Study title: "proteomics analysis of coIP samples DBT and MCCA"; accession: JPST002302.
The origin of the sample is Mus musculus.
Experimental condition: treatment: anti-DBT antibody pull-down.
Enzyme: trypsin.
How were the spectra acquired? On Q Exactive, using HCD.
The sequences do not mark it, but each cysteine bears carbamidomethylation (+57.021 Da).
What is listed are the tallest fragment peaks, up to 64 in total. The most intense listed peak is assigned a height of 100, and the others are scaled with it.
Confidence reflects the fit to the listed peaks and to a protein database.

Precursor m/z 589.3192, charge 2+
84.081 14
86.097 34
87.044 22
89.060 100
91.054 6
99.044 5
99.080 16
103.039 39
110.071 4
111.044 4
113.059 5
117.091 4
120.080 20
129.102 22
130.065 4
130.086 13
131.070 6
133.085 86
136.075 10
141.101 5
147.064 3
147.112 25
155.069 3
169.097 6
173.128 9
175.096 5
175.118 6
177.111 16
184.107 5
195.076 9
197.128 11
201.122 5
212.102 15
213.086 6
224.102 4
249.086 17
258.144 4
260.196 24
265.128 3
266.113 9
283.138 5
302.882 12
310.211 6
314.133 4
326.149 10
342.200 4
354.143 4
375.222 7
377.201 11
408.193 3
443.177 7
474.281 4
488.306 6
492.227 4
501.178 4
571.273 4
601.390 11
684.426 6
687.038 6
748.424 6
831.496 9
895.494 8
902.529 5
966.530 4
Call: NPAFM(+15.99)LLDLK - 0.99
Modifications: oxidation on M5
Formula: C54H88N12O15S
Calculated monoisotopic mass: 1176.6213 Da
Intensity explained: 35%
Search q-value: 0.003
Source protein: Lipoamide acyltransferase component of branched-chain alpha-keto acid dehydrogenase complex, mitochondrial (Dbt, P53395)
Residues: 473-482
Taxon: Mus musculus
Termini: one end was not made by the enzyme
Residues whose order the peaks leave open: N1-P2
Assigned peaks:
86.097,immonium L/I
147.112,y1
260.196,y2
129.102,y1-H2O
120.080,immonium F
212.102,b2
84.081,immonium K-NH3
130.086,y1-NH3
601.390,y5
831.496,y7-CH4SO
266.113,b3-NH3
195.076,b2-NH3
895.494,y7
375.222,y3
488.306,y4
684.426,y6-CH4SO
748.424,y6
283.138,b3
184.107,a2
902.529,y8-CH4SO
342.200,LLD internal
966.530,y8
265.128,b3-H2O
408.193,FM(+15.99)L internal